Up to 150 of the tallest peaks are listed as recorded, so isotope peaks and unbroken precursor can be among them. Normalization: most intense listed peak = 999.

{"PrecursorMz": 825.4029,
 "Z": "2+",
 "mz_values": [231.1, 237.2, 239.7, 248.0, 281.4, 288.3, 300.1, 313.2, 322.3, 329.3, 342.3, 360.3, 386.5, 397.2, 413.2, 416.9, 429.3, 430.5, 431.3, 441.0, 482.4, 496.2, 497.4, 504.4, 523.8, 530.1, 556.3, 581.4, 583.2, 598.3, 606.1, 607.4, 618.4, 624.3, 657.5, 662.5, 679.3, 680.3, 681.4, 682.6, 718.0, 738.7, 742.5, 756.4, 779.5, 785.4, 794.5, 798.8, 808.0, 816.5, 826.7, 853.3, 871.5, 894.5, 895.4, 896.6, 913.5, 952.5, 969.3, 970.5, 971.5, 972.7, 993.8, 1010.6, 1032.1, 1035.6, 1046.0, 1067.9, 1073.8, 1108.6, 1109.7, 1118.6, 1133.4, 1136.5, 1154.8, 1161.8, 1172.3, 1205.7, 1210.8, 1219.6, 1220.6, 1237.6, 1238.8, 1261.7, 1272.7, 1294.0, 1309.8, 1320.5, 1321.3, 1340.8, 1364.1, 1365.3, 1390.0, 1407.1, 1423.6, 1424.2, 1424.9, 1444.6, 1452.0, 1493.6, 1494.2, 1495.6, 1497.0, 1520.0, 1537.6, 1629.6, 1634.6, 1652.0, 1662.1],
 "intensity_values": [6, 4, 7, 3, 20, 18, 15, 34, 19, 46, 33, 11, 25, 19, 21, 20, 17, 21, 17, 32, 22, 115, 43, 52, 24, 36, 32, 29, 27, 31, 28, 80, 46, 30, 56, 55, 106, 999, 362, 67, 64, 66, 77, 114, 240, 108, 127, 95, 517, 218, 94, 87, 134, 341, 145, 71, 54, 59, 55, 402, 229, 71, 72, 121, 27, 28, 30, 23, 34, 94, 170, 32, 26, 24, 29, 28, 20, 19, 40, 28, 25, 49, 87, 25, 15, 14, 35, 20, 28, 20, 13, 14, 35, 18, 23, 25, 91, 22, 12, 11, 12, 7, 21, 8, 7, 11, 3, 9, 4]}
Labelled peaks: 496.2: y4, 583.2: y5 +S, 680.3: y6 +P, 779.5: y7 +V, 894.5: y8 +D, 1108.6: y10 +DV, 1237.6: y11 +E, 1423.6: y13 +DA, 342.3: b3 +LLD, 413.2: b4 +A, 756.4: b7 +EDV, 871.5: b8 +D, 970.5: b9 +V, 1219.6: y11-H2O, 952.5: b9-H2O, 816.5: parent-H2O 2+, 681.4: y6 M+1, 895.4: y8 M+1, 971.5: b9 M+1
Rank 1: LLDAEDVDVPSPDEK[+8.0142]
Reliability: 0.99
Competing matches: n/a
Mass error: -0.6 ppm; Intensity explained: 48%; Observed mass: 1648.791 Da; Stretches of unproven order: D6-V7, P12-K15

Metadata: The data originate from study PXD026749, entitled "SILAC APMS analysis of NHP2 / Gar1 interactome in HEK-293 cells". Organism: Homo sapiens. Conditions of this sample: strain: HEK293 Flp-In T-REx; material: GFP-Trap immunoprecipitate from whole-cell extract; treatment: doxycycline induction of GFP-tagged bait; time: 3 h induction; extract: SDS-PAGE gel slices, in-gel trypsin digest; mixed silac conditions: parental control cells (light), GFP-NHP2 (medium), GFP-GAR1 (heavy). Protein cleavage by trypsin. Measurements were performed with LTQ Orbitrap Elite as the instrument. Low-resolution MS/MS; allow 0.5 m/z on fragment masses.